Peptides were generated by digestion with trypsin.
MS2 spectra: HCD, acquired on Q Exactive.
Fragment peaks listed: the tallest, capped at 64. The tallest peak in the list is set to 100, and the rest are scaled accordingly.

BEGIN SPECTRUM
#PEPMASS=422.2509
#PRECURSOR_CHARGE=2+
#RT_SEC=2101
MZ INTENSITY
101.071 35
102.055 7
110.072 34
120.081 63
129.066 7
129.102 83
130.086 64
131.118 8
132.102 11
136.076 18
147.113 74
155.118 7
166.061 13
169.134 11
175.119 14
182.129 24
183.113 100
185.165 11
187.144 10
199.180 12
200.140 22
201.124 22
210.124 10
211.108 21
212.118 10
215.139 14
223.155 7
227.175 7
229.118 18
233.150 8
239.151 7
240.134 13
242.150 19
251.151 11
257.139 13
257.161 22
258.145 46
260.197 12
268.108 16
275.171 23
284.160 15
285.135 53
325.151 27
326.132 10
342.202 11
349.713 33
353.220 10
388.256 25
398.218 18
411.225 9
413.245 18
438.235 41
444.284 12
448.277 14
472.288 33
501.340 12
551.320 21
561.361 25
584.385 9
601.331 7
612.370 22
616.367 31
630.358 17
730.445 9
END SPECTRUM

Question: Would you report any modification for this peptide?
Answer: Negative.

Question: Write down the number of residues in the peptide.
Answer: 7 residues in total.

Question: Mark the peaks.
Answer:
101.07	a(1)
129.10	y(1)-H2O
130.09	y(1)-NH3
147.11	y(1)
200.14	a(2)
210.12	b(2)-H2O
211.11	b(2)-NH3
257.16	y(2)-H2O
258.15	y(2)-NH3
275.17	y(2)
325.15	b(3)-H2O
326.13	b(3)-NH3
342.20	int. DLL
388.26	y(3)
413.25	parent-H2O++
438.24	b(4)-H2O
501.34	y(4)
551.32	b(5)-H2O
616.37	y(5)

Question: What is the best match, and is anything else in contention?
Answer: QVDLLQK
Assignment confidence: confident, 99%
Competing matches: none in contention

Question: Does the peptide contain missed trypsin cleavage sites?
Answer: None.

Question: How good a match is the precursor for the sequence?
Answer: The theoretical m/z is 422.2504, which gives an error of +1.3 ppm.